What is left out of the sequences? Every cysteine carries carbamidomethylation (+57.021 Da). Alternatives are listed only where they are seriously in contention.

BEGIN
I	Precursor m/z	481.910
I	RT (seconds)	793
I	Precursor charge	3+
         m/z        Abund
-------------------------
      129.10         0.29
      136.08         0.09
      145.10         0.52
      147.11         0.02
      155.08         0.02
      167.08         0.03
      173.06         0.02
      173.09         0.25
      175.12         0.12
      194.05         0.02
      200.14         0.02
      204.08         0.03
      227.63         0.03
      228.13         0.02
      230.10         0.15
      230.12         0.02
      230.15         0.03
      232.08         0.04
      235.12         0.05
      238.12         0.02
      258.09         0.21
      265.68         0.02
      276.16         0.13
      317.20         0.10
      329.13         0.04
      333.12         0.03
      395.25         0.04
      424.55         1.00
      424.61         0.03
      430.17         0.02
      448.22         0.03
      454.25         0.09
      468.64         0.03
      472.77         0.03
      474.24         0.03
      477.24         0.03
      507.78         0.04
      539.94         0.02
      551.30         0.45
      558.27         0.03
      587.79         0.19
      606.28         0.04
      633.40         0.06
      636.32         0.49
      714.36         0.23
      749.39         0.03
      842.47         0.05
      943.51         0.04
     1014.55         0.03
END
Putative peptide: TAPCATKYPHAAR
How sure: very high
Competing matches: none close
Chemical formula: C62H98N20O18S; Explained intensity: 84%; Bond coverage: 11 of 12; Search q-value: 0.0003; Species: Dictyostelium discoideum
Labelled peaks:
- imm. Y, 136.08
- a2, 145.10
- b2-H2O, 155.08
- b2, 173.09
- y1, 175.12
- internal CA-CO, 204.08
- y4++, 227.63
- internal PC-CO, 230.10
- internal TK, 230.15
- internal CA, 232.08
- internal PH, 235.12
- internal PC, 258.09
- y5++, 276.16
- y3, 317.20
- internal APC, 329.13
- internal CAT, 333.12
- y11+++, 424.55
- b4, 430.17
- y12+++, 448.22
- y4, 454.25
- y9++, 507.78
- y5, 551.30
- internal PCATK, 558.27
- y10++, 587.79
- y11++, 636.32
- y6, 714.36
- y7, 842.47
- y8, 943.51
- y9, 1014.55

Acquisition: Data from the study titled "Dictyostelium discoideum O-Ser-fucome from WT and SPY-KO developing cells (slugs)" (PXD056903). The biological source of the sample is Dictyostelium discoideum. Conditions of this sample: strain: AX3; genotype: wild type; treatment: immunoprecipitation with anti-O-Ser-fucose antibody; extract: anti-FOS immunoprecipitate. Peptides were generated by digestion with trypsin. Which instrument and fragmentation? Q Exactive Plus and HCD.